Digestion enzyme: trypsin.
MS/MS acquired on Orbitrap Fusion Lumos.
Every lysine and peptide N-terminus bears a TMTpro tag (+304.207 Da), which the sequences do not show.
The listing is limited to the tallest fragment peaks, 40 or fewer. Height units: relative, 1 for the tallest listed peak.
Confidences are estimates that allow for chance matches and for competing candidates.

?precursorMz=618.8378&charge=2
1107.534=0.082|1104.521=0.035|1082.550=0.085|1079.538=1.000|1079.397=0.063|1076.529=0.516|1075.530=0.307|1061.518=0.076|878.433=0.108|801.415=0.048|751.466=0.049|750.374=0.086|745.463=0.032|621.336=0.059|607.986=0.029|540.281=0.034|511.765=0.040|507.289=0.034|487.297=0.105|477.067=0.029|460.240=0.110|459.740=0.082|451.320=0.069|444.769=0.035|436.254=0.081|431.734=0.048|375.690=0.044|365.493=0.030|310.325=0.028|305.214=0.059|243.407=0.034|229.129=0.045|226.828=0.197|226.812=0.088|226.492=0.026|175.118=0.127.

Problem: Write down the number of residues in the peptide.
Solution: Peptide length = 8 residues.

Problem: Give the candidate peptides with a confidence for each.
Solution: MANEQIAR, 99%

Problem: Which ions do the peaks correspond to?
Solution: 175.12 [y1], 487.30 [y4], 801.42 [y7], 436.25 [b1], 507.29 [b2], 621.34 [b3], 750.37 [b4], 878.43 [b5], 229.13 [y2-NH3], 305.21 [intact tag]

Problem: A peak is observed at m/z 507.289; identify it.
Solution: You are looking at b2 at m/z 507.289, which corresponds to the first 2 residues (MA), charge 1+.

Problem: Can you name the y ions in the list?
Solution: y1, y4 and y7.

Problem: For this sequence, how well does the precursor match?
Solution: With a calculated m/z of 618.8381, the error comes to -0.5 ppm.

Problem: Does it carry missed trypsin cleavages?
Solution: No site was missed.